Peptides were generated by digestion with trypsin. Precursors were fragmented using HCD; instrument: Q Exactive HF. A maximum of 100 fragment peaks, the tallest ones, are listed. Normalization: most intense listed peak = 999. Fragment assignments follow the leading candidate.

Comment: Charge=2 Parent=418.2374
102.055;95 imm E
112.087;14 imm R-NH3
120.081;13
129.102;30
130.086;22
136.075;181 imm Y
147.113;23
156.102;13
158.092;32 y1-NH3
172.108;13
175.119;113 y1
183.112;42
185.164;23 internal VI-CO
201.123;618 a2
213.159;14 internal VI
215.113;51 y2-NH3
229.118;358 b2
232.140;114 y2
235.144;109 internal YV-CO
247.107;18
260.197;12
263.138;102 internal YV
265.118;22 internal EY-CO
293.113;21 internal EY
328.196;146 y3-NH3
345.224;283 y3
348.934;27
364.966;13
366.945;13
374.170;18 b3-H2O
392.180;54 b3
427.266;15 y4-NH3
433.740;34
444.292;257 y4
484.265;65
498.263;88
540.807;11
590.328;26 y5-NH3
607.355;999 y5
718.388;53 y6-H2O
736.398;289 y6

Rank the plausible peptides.
VEYVIGR, 0.99

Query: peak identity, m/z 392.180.
m/z 392.180 is b3: the first 3 residues (VEY), charge 1+.